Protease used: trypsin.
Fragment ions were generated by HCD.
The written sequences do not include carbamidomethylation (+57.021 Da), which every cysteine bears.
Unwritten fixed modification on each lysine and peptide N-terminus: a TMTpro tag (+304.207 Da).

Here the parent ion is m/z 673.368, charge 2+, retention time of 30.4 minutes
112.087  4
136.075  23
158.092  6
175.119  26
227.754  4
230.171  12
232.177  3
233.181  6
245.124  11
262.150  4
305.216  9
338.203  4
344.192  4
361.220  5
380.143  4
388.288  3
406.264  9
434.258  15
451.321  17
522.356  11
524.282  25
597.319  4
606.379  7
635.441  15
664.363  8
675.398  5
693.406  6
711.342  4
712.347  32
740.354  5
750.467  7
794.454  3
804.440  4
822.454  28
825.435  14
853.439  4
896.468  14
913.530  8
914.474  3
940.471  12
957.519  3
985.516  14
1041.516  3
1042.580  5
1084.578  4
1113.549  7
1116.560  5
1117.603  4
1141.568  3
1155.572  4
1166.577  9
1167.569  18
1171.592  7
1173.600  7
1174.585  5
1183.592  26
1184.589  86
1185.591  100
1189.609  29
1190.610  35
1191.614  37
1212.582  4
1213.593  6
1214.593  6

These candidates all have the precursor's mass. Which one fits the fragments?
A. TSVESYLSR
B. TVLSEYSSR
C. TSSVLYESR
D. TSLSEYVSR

Selected: D, TSLSEYVSR. Series b and y, matched ions: 6 for A, 5 for B, 6 for C and 13 for D.

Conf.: very strong
Ion assignments: [(822.45, "b5"), (175.12, "y1"), (524.28, "y4"), (136.08, "Imm-Y"), (985.52, "b6"), (940.47, "y8"), (245.12, "y2-NH3"), (305.22, "tag ion"), (406.26, "b1"), (664.36, "prec-H2O 2+"), (606.38, "b3"), (158.09, "y1-NH3"), (693.41, "b4"), (740.35, "y6"), (361.22, "y3"), (675.40, "b4-H2O"), (262.15, "y2"), (804.44, "b5-H2O"), (1084.58, "b7"), (112.09, "Imm-R-NH3"), (344.19, "y3-NH3"), (380.14, "internal SEY"), (853.44, "y7"), (957.52, "a6"), (794.45, "a5")]